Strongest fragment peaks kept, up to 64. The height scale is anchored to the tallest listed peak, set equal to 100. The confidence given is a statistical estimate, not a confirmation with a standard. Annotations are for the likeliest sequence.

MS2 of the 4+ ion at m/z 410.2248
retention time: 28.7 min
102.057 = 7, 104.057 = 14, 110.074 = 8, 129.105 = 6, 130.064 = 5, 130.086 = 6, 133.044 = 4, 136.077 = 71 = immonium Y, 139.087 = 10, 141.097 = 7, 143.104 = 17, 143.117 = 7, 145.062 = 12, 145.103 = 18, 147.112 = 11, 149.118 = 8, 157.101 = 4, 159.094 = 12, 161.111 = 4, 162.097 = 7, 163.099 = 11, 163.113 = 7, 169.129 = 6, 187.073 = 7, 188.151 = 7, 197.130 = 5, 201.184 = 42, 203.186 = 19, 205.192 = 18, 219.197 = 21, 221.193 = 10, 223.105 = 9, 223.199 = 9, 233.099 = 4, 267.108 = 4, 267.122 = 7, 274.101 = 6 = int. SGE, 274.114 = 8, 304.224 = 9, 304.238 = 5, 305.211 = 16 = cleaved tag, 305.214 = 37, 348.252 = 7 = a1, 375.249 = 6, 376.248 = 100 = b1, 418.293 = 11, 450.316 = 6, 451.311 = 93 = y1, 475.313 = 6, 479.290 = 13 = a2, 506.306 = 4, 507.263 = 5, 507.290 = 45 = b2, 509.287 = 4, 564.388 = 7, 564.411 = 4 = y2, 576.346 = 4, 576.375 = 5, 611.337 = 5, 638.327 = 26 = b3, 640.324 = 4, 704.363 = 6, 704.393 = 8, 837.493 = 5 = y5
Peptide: (itraq8)-AMMYSGELK(itraq8)
Match probability: 0.99
Elemental formula: C58[13C]14H120N16[15N]2O20S2
Error: -4.7 ppm
Matched intensity: 44%
Backbone bonds with an ion: 6 of 8
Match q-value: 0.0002
Organism: Felis catus
Observed mass: 1636.870 Da
Stretches of unproven order: S5-E7

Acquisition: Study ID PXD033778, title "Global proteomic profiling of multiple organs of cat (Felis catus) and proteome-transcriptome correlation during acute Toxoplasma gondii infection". This sample is of Felis catus origin. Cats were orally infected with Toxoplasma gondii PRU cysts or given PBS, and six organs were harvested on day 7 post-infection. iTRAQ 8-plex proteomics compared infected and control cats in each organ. Conditions of this sample: time: 7 days post-infection. The enzyme used for digestion was trypsin. Run on TripleTOF 5600.